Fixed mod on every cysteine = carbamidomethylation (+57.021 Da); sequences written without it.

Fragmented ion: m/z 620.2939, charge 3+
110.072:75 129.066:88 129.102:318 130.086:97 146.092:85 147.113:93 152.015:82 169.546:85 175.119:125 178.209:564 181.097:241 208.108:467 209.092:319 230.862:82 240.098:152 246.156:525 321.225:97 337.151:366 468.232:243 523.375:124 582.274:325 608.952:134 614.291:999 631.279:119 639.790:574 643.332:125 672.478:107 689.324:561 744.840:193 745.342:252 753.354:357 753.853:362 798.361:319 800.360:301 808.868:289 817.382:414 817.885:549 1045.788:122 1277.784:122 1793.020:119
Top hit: QPQQVN[+0.9840]NNSRETSEAR, 0.85; or QPQQVNNN[+0.9840]SRETSEAR, 0.10
Same sequence; the site is what is uncertain.
Calculated monoisotopic mass: 1857.8565 Da | Precursor mass error: +1.8 ppm | Explained intensity: 70% | Bonds covered: 8 of 15 | Measured neutral mass: 1857.860 Da
Marked peaks (top candidate):
175.12 y_1
208.11 b_2-H2O
209.09 b_2-NH3
246.16 y_2
337.15 b_3-NH3
468.23 y_8^2+
582.27 y_10^2+
614.29 p-H2O^3+
631.28 y_11-NH3^2+
639.79 y_11^2+
689.32 y_12^2+
744.84 y_13-NH3^2+
745.34 y_13-NH3^2+ iso1
753.35 y_13^2+
753.85 y_13^2+ iso1
798.36 b_14-H2O^2+
808.87 y_14-NH3^2+
817.38 y_14^2+
817.89 y_14^2+ iso1

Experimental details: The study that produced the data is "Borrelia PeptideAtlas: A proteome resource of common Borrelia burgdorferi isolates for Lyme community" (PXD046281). The biological source of the sample is Borreliella burgdorferi. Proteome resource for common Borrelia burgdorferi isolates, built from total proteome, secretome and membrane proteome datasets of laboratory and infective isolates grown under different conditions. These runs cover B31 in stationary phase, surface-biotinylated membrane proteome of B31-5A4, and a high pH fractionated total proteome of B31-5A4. Sample conditions: run type: fraction series; strain: B31-5A4; extract: total proteome, high pH reversed-phase fractionation; fraction: fraction 5.